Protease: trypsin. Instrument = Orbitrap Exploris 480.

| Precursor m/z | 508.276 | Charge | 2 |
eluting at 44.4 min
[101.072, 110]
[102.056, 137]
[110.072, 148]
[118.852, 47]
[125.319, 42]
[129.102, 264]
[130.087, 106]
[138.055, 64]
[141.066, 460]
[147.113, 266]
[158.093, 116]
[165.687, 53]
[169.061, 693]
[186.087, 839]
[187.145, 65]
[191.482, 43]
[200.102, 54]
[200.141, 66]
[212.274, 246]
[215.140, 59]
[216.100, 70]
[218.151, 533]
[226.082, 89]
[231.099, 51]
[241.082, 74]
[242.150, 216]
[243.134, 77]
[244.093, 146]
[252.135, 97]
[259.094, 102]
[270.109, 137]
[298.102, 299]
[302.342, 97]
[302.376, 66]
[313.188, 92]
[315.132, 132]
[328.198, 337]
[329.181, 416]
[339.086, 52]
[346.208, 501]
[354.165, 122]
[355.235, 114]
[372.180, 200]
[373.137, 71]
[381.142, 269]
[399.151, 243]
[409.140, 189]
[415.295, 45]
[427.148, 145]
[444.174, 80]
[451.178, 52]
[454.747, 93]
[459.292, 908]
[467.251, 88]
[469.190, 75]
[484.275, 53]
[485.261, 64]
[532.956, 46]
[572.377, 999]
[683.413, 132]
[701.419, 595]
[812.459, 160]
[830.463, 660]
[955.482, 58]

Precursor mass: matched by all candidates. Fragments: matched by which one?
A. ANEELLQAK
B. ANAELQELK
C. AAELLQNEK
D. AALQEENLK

ANEELLQAK, choice A. How many b and y ions match? 10 for A, 3 for B, 1 for C and 1 for D.

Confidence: 99%
Identified fragments:
- 147.113: y1
- 218.151: y2
- 346.208: y3
- 459.292: y4
- 572.377: y5
- 701.419: y6
- 830.463: y7
- 186.087: b2
- 315.132: b3
- 444.174: b4
- 129.102: y1-H2O
- 130.087: y1-NH3
- 200.141: y2-H2O
- 328.198: y3-H2O
- 329.181: y3-NH3
- 683.413: y6-H2O
- 812.459: y7-H2O
- 169.061: b2-NH3
- 298.102: b3-NH3
- 427.148: b4-NH3
- 158.093: a2
- 200.102: int. QA
- 215.140: int. EL-CO
- 216.100: int. NE-CO
- 226.082: int. NE-H2O
- 231.099: int. EE-CO
- 241.082: int. EE-H2O
- 242.150: int. LQ
- 243.134: int. EL
- 244.093: int. NE
- 259.094: int. EE
- 313.188: int. LQA
- 354.165: int. EEL-H2O
- 355.235: int. LLQ
- 372.180: int. EEL
- 373.137: int. NEE
- 484.275: int. ELLQ
- 485.261: int. EELL
- 101.072: imm. Q
- 102.056: imm. E